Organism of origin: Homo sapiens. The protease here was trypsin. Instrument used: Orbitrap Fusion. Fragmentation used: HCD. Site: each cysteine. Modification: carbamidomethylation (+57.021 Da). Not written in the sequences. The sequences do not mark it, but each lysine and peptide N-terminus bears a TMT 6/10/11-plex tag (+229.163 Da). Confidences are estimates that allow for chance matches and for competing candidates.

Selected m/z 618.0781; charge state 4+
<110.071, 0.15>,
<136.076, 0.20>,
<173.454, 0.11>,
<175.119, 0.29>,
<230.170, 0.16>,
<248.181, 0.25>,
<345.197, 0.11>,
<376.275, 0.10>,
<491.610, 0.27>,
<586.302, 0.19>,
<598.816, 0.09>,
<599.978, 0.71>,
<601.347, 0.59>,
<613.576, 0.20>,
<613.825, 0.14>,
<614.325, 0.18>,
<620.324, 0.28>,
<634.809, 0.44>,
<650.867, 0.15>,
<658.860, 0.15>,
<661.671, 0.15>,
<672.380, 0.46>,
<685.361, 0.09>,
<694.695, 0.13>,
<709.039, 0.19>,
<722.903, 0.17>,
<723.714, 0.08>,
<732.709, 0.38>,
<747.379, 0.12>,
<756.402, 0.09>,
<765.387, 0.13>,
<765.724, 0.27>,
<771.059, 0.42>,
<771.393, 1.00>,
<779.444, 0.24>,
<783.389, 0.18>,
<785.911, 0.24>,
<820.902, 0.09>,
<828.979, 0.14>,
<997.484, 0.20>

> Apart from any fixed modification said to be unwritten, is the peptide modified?
No, nothing to report.

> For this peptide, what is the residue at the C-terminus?
R, arginine.

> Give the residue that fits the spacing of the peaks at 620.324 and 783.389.
The observed gap, 163.065, agrees with the residue mass of tyrosine (Y), 163.063.

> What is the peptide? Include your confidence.
* DFQYVDRDGKDQGVNVR: 99%

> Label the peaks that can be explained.
136.076 -> Y immonium; 175.119 -> y1; 230.170 -> tag ion; 345.197 -> b1; 491.610 -> y11+++; 599.978 -> b11+++; 601.347 -> y9++; 613.576 -> precursor-H2O++++; 613.825 -> precursor-NH3++++; 620.324 -> b3; 634.809 -> b8++; 658.860 -> y10++; 661.671 -> b13+++; 672.380 -> y6; 694.695 -> b14+++; 709.039 -> y16+++; 732.709 -> b15+++; 765.724 -> b16+++; 783.389 -> b4; 785.911 -> y12-NH3++; 997.484 -> b6

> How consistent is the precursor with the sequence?
That is an error of +0.8 ppm, since the calculated m/z is 618.0776.

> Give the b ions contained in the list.
b1, b3, b4, b6, b8, b11, b13, b14, b15 and b16.

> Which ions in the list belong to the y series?
y1, y6, y9, y10, y11 and y16.

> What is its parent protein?
Epsin-1 (EPN1, Q9Y6I3), residues 108 to 124.